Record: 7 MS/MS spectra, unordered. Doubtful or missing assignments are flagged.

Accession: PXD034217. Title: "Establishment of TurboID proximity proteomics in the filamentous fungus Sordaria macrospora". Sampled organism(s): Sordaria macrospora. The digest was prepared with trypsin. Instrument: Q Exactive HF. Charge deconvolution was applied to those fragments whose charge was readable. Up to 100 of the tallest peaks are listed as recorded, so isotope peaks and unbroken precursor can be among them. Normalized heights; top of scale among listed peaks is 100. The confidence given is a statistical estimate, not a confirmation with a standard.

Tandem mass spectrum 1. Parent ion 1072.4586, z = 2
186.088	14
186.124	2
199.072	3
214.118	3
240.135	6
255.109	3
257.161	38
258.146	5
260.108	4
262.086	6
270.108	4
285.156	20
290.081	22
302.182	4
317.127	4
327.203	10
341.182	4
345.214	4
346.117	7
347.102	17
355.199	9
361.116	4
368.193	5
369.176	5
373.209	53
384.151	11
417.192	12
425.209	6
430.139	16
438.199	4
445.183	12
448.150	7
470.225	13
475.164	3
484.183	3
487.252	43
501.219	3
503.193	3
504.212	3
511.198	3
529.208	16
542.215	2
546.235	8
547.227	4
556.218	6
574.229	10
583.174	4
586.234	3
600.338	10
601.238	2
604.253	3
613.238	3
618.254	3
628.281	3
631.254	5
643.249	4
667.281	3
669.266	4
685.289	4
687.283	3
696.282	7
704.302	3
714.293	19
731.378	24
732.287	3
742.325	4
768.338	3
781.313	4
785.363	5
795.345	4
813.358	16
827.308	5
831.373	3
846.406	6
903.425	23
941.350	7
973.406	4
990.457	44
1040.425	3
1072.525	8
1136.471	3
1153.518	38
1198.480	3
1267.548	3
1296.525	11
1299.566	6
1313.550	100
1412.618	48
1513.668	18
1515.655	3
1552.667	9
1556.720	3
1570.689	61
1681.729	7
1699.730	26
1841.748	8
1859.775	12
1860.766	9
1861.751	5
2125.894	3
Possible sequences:
1) AGGVC(+57.02)EGTVC(+57.02)YSGDMLNPT(+27.99)K (confidence 90%)
Precursor error: +0.3 ppm
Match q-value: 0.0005
Measured neutral mass: 2142.903 Da
Residues whose order the peaks leave open: A1-G3, P18-K20
Ions assigned:
| m/z | ion |
|---|---|
| 186.088 | b3 |
| 214.118 | internal GGV |
| 257.161 | a4 |
| 258.146 | y2-H2O |
| 260.108 | internal VC(+57.02) |
| 262.086 | internal C(+57.02)E-CO |
| 285.156 | b4 |
| 290.081 | internal C(+57.02)E |
| 317.127 | internal GVC(+57.02) |
| 347.102 | internal C(+57.02)EG |
| 355.199 | y3-H2O |
| 373.209 | y3 |
| 417.192 | a5 |
| 445.183 | b5 |
| 448.150 | internal C(+57.02)EGT |
| 470.225 | y4-NH3 |
| 487.252 | y4 |
| 546.235 | a6 |
| 556.218 | b6-H2O |
| 574.229 | b6 |
| 600.338 | y5 |
| 613.238 | b7-H2O |
| 631.254 | b7 |
| 714.293 | b8-H2O |
| 731.378 | y6 |
| 813.358 | b9-H2O |
| 831.373 | b9 |
| 846.406 | y7 |
| 903.425 | y8 |
| 990.457 | y9 |
| 1153.518 | y10 |
| 1296.525 | y11-NH3 |
| 1313.550 | y11 |
| 1412.618 | y12 |
| 1513.668 | y13 |
| 1552.667 | y14-H2O |
| 1570.689 | y14 |
| 1681.729 | y15-H2O |
| 1699.730 | y15 |
| 1841.748 | y16-H2O |
| 1859.775 | y16 |
| 1860.766 | y16 13C |

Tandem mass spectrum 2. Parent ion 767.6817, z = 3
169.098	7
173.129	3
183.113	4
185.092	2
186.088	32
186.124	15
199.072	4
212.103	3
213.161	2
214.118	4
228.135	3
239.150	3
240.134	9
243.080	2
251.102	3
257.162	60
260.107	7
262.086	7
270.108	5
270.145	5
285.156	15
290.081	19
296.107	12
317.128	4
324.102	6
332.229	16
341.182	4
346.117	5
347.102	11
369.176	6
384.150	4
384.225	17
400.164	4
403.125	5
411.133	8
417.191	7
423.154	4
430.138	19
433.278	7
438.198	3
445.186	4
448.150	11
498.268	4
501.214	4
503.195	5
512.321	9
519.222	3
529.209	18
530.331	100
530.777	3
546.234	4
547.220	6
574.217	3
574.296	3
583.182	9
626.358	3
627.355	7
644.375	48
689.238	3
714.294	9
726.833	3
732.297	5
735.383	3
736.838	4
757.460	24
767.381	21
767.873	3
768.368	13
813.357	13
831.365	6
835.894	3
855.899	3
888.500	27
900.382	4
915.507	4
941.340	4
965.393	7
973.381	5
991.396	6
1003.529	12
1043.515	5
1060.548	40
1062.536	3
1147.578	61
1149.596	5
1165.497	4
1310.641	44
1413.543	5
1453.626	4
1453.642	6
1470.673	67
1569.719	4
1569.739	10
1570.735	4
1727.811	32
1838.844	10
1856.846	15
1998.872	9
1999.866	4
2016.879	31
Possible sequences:
1) AGGVC(+57.02)EGTVC(+57.02)YSGDMLNPTK(+57.02)K (confidence 45%)
2) AGGVC(+57.02)EGTVC(+57.02)YSGDMLNPTKK(+57.02) (confidence 25%)
Localization is not certain.
Measured neutral mass: 2300.023 Da
Ions assigned for the first candidate:
| m/z | ion |
|---|---|
| 186.088 | b3 |
| 212.103 | internal NP |
| 214.118 | internal GGV |
| 228.135 | internal LN |
| 251.102 | internal YS |
| 257.162 | a4 |
| 260.107 | internal VC(+57.02) |
| 262.086 | internal C(+57.02)E-CO |
| 285.156 | b4 |
| 290.081 | internal C(+57.02)E |
| 296.107 | internal C(+57.02)Y-CO |
| 317.128 | internal GVC(+57.02) |
| 324.102 | internal C(+57.02)Y |
| 332.229 | y2 |
| 347.102 | internal C(+57.02)EG |
| 384.225 | internal PTK(+57.02) |
| 411.133 | internal C(+57.02)YS |
| 417.191 | a5 |
| 423.154 | internal YSGD |
| 433.278 | y3 |
| 445.186 | b5 |
| 448.150 | internal C(+57.02)EGT |
| 498.268 | internal NPTK(+57.02) |
| 512.321 | y4-H2O |
| 530.331 | y4 |
| 530.777 | y9++ |
| 574.296 | y10++ |
| 626.358 | y5-H2O |
| 644.375 | y5 |
| 714.294 | b8-H2O |
| 726.833 | y12-H2O++ |
| 732.297 | b8 |
| 757.460 | y6 |
| 813.357 | b9-H2O |
| 831.365 | b9 |
| 835.894 | y14++ |
| 855.899 | y15-NH3++ |
| 888.500 | y7 |
| 973.381 | b10-H2O |
| 991.396 | b10 |
| 1003.529 | y8 |
| 1043.515 | y9-NH3 |
| 1060.548 | y9 |
| 1147.578 | y10 |
| 1310.641 | y11 |
| 1413.543 | b14 |
| 1453.642 | y12-NH3 |
| 1470.673 | y12 |
| 1569.739 | y13 |
| 1570.735 | y13 13C |
| 1727.811 | y15 |
| 1838.844 | y16-H2O |
| 1856.846 | y16 |
| 1998.872 | y17-H2O |
| 1999.866 | y17-H2O 13C |
| 2016.879 | y17 |

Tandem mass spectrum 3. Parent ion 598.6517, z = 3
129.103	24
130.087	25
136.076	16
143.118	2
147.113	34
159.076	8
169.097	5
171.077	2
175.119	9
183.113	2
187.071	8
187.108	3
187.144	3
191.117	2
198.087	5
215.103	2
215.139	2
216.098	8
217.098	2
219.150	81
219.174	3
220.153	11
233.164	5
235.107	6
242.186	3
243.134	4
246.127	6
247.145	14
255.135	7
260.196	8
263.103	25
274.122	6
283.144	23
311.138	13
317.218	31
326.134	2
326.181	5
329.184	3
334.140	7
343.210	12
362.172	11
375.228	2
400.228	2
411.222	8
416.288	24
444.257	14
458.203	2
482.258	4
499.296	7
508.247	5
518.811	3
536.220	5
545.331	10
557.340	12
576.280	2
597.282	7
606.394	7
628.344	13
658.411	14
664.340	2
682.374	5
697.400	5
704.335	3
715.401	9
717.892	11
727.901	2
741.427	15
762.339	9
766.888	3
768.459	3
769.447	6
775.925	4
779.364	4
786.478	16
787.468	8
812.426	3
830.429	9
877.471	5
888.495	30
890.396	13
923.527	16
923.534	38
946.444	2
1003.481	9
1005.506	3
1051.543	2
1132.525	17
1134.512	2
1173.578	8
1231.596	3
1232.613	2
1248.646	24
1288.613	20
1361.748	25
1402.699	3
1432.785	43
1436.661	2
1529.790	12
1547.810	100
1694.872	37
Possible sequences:
1) VFDALN(-17.03)DIHQLEVGIK (confidence 70%)
Measured neutral mass: 1792.933 Da
Ions assigned:
| m/z | ion |
|---|---|
| 129.103 | y1-H2O |
| 130.087 | y1-NH3 |
| 147.113 | y1 |
| 159.076 | internal DA-CO |
| 187.071 | internal DA |
| 215.139 | internal LE-CO |
| 219.150 | a2 |
| 220.153 | a2 13C |
| 235.107 | internal FD-CO |
| 242.186 | y2-H2O |
| 243.134 | internal LE |
| 247.145 | b2 |
| 260.196 | y2 |
| 263.103 | internal FD |
| 317.218 | y3 |
| 326.134 | internal LN(-17.03)D |
| 334.140 | internal FDA |
| 362.172 | b3 |
| 416.288 | y4 |
| 518.811 | y9++ |
| 545.331 | y5 |
| 658.411 | y6 |
| 768.459 | y7-H2O |
| 769.447 | y7-NH3 |
| 786.478 | y7 |
| 923.534 | y8 |
| 1361.748 | y12 |
| 1432.785 | y13 |
| 1529.790 | y14-H2O |
| 1547.810 | y14 |
| 1694.872 | y15 |

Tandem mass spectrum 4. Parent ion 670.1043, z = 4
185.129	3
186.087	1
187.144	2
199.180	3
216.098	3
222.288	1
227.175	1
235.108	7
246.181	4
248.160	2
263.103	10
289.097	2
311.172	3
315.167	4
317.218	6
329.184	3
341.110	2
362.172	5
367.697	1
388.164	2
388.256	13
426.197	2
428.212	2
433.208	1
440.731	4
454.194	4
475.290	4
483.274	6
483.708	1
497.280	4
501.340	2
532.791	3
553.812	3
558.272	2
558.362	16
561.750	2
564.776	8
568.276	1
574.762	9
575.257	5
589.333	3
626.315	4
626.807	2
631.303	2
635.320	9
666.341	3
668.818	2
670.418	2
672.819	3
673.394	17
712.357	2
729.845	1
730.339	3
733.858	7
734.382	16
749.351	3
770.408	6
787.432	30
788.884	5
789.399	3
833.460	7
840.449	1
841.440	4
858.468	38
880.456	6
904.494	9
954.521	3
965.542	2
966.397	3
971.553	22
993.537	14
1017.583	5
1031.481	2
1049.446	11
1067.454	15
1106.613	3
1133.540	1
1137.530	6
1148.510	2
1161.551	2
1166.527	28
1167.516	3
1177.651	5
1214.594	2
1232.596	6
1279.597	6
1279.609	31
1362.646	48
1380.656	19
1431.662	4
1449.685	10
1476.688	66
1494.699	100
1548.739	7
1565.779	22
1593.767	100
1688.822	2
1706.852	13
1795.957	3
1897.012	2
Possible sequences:
1) DFVASHDGHTVITNVLIANN(+0.98)GIAAVK (confidence 99%)
Precursor error: +0.4 ppm
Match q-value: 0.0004
Measured neutral mass: 2676.388 Da
Residues whose order the peaks leave open: D1-F2, S5-H9, V25-K26
Ions assigned:
| m/z | ion |
|---|---|
| 185.129 | internal IA |
| 186.087 | internal AN |
| 199.180 | internal LI-CO |
| 216.098 | internal TN |
| 227.175 | internal LI |
| 235.108 | a2 |
| 246.181 | y2 |
| 263.103 | b2 |
| 311.172 | internal ITN-H2O |
| 315.167 | internal TNV |
| 317.218 | y3 |
| 329.184 | internal ITN |
| 362.172 | b3 |
| 388.256 | y4 |
| 433.208 | b4 |
| 483.708 | b9++ |
| 501.340 | y5 |
| 558.362 | y6 |
| 574.762 | b11-H2O++ |
| 631.303 | b12-H2O++ |
| 673.394 | y7 |
| 770.408 | y8-NH3 |
| 787.432 | y8 |
| 841.440 | y9-NH3 |
| 858.468 | y9 |
| 954.521 | y10-NH3 |
| 971.553 | y10 |
| 1049.446 | b10-H2O |
| 1067.454 | b10 |
| 1148.510 | b11-H2O |
| 1166.527 | b11 |
| 1279.609 | b12 |
| 1362.646 | b13-H2O |
| 1380.656 | b13 |
| 1476.688 | b14-H2O |
| 1494.699 | b14 |
| 1565.779 | a15 |
| 1593.767 | b15 |
| 1706.852 | b16 |

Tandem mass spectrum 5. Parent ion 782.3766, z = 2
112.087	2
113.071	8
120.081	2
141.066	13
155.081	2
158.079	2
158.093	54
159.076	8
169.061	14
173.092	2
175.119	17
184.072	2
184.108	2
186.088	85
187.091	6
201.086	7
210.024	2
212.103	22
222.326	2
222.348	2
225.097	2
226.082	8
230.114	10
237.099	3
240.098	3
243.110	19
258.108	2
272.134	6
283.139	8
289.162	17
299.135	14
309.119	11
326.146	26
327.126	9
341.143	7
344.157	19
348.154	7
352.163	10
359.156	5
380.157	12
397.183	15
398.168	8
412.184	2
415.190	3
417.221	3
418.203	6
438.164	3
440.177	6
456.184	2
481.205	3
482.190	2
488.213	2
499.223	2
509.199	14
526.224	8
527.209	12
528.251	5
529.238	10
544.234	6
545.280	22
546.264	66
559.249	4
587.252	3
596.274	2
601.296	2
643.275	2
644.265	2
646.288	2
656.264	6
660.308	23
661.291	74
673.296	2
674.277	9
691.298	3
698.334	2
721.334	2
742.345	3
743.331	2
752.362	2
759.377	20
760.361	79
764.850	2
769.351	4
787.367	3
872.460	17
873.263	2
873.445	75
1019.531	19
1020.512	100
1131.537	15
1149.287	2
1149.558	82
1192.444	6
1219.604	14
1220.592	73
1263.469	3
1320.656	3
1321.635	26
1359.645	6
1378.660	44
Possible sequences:
1) NAGTAEFLVDQQ(+0.98)NR (confidence 80%)
2) NAGTAEFLVDQ(+0.98)QNR (confidence 15%)
Localization is not certain.
Measured neutral mass: 1562.739 Da
Ions assigned for the first candidate:
| m/z | ion |
|---|---|
| 112.087 | imm(R-NH3) |
| 120.081 | imm(F) |
| 141.066 | internal GT-H2O |
| 155.081 | internal TA-H2O |
| 158.093 | a2 |
| 159.076 | internal GT |
| 169.061 | b2-NH3 |
| 173.092 | internal TA |
| 175.119 | y1 |
| 186.088 | b2 |
| 187.091 | b2 13C |
| 201.086 | internal AE |
| 212.103 | internal AGT-H2O |
| 225.097 | b3-H2O |
| 226.082 | b3-NH3 |
| 230.114 | internal AGT |
| 243.110 | b3 |
| 258.108 | internal QQ(+0.98) |
| 272.134 | y2-NH3 |
| 289.162 | y2 |
| 326.146 | b4-H2O |
| 327.126 | b4-NH3 |
| 344.157 | b4 |
| 348.154 | internal AEF |
| 359.156 | internal GTAE |
| 397.183 | b5-H2O |
| 398.168 | b5-NH3 |
| 415.190 | b5 |
| 418.203 | y3 |
| 526.224 | b6-H2O |
| 527.209 | b6-NH3 |
| 528.251 | y4-H2O |
| 529.238 | y4-NH3 |
| 544.234 | b6 |
| 546.264 | y4 |
| 643.275 | y5-H2O |
| 644.265 | y5-NH3 |
| 661.291 | y5 |
| 673.296 | b7-H2O |
| 674.277 | b7-NH3 |
| 691.298 | b7 |
| 742.345 | y6-H2O |
| 743.331 | y6-NH3 |
| 760.361 | y6 |
| 787.367 | b8-NH3 |
| 873.445 | y7 |
| 1020.512 | y8 |
| 1131.537 | y9-H2O |
| 1149.558 | y9 |
| 1220.592 | y10 |
| 1321.635 | y11 |
| 1378.660 | y12 |

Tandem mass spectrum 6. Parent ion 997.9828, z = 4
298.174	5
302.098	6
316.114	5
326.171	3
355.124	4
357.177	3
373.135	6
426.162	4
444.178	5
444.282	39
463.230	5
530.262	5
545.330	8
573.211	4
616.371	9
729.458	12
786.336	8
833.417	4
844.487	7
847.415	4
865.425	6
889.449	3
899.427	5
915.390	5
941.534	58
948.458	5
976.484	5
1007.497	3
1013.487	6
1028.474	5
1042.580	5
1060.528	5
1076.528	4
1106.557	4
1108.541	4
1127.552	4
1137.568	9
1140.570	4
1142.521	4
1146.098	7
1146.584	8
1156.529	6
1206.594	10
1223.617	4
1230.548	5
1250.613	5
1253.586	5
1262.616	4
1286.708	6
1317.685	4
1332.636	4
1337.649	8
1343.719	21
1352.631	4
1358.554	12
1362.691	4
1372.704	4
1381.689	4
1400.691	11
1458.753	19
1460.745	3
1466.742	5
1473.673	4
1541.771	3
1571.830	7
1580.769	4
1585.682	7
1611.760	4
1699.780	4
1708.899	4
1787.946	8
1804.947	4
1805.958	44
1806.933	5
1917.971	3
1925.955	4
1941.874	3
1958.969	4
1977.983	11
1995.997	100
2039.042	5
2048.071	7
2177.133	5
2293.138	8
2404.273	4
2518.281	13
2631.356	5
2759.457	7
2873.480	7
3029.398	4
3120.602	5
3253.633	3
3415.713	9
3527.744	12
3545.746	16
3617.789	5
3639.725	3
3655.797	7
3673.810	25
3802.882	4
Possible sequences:
1) ADEGAEYDQHIEINLNELEPHIN(+0.98)GPFTPDLATPISK (confidence 99%)
Precursor error: +0.2 ppm
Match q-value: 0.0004
Measured neutral mass: 3987.902 Da
Residues whose order the peaks leave open: A1-D2, D8-H10, I11-E12, L18-E19, P25-F26, P33-K36
Ions assigned:
| m/z | ion |
|---|---|
| 298.174 | internal PIS |
| 302.098 | internal DEG |
| 316.114 | b3 |
| 326.171 | internal PDL |
| 355.124 | b4-H2O |
| 357.177 | internal EIN |
| 373.135 | b4 |
| 426.162 | b5-H2O |
| 444.178 | b5 |
| 444.282 | y4 |
| 463.230 | internal PHIN(+0.98) |
| 545.330 | y5 |
| 573.211 | b6 |
| 616.371 | y6 |
| 729.458 | y7 |
| 844.487 | y8 |
| 941.534 | y9 |
| 1042.580 | y10 |
| 1137.568 | y21-NH3++ |
| 1146.098 | y21++ |
| 1286.708 | y12 |
| 1343.719 | y13 |
| 1358.554 | b12 |
| 1458.753 | y14 |
| 1571.830 | y15 |
| 1585.682 | b14 |
| 1708.899 | y16 |
| 1787.946 | y17-H2O |
| 1805.958 | y17 |
| 1917.971 | y18-NH3 |
| 1941.874 | b17 |
| 2048.071 | y19 |
| 2177.133 | y20 |
| 2404.273 | y22 |
| 2518.281 | y23 |
| 2631.356 | y24 |
| 2873.480 | y26 |
| 3120.602 | y28-H2O |
| 3253.633 | y29 |
| 3527.744 | y31-H2O |
| 3545.746 | y31 |
| 3655.797 | y33-H2O |
| 3673.810 | y33 |
| 3802.882 | y34 |

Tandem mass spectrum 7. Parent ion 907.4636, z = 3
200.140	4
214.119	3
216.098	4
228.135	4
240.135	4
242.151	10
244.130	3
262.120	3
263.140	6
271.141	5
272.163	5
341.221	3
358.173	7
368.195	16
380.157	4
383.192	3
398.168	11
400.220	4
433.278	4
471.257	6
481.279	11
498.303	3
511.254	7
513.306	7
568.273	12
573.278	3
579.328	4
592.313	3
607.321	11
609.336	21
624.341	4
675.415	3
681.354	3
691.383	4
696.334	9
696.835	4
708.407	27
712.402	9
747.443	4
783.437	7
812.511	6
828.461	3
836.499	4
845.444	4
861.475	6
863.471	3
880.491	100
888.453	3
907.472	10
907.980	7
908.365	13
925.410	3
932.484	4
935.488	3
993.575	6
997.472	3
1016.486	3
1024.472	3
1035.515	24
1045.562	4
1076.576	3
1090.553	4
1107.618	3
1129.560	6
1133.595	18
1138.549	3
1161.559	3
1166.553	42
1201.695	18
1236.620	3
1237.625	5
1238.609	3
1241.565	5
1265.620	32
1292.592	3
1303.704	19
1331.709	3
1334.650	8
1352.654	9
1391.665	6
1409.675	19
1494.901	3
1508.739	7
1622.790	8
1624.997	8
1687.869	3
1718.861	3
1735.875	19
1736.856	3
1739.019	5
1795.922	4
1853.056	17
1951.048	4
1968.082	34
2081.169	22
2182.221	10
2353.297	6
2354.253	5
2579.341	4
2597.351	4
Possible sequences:
1) LQVEHPTTEMVSGVNLPAAQLQVAMG (confidence 90%)
Precursor error: +0.6 ppm
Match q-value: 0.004
Measured neutral mass: 2719.369 Da
Termini: one end was not made by the enzyme
Residues whose order the peaks leave open: L1-Q2, E4-H5, P6-E9, A18-G26
Ions assigned:
| m/z | ion |
|---|---|
| 240.135 | internal PAA |
| 242.151 | b2 |
| 244.130 | internal VSG |
| 271.141 | internal GVN |
| 341.221 | b3 |
| 358.173 | internal SGVN |
| 368.195 | internal PAAQ |
| 481.279 | internal PAAQL |
| 579.328 | a5 |
| 607.321 | b5 |
| 609.336 | internal PAAQLQ |
| 696.334 | b13-H2O++ |
| 696.835 | b13-H2O++ 13C |
| 888.453 | y9 |
| 1035.515 | b9 |
| 1166.553 | b10 |
| 1237.625 | a11 |
| 1265.620 | b11 |
| 1334.650 | b12-H2O |
| 1352.654 | b12 |
| 1391.665 | b13-H2O |
| 1409.675 | b13 |
| 1508.739 | b14 |
| 1622.790 | b15 |
| 1718.861 | b16-NH3 |
| 1735.875 | b16 |